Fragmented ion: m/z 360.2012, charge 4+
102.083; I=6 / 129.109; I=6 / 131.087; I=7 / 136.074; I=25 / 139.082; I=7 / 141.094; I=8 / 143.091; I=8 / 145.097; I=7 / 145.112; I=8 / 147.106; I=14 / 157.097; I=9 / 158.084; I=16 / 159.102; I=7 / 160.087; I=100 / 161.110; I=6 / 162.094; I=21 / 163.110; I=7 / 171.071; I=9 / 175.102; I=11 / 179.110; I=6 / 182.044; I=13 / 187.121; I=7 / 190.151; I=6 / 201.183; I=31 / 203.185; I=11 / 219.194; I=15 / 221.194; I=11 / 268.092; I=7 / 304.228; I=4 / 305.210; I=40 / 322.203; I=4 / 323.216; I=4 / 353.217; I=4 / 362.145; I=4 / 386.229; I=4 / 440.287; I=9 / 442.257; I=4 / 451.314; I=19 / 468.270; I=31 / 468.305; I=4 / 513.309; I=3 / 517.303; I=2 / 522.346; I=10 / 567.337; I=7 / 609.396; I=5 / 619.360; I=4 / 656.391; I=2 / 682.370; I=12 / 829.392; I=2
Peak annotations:
whole tag	305.210
b(1)	468.270
imm. Y	136.074
y(1)	451.314
b(3)	682.370
y(2)	522.346
a(1)	440.287
b(2)	567.337
y(3)	609.396
b(4)	829.392
Best hit: (itraq8)-YVDM(ox)SAK(itraq8)
ID confidence: high
PTMs: an iTRAQ 8-plex tag on the N-terminus, oxidation on M4 and an iTRAQ 8-plex tag on K7; Molecular formula: C49[13C]14H104N14[15N]2O19S; Theoretical neutral mass: 1436.7795 Da; Bond coverage: 6 of 6; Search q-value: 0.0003; Source protein: ATP synthase peripheral stalk subunit OSCP, mitochondrial (Atp5po, Q9DB20); Protein positions: 193-199; Taxon: Mus musculus; Observed mass: 1436.776 Da; Stretches of unproven order: none

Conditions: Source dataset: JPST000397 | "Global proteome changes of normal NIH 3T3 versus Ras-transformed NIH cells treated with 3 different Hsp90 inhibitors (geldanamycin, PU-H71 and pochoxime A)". The material is from Mus musculus. Sample details: material: cultured fibroblast cells; time: 24 h treatment; medium: DMEM with 10% fetal bovine serum; mixed in run: normal NIH-3T3 and Ras-transformed NIH-3T3 cells treated with vehicle (DMSO), geldanamycin, PU-H71 or pochoxime A. Digestion: trypsin. MS used: TripleTOF 5600.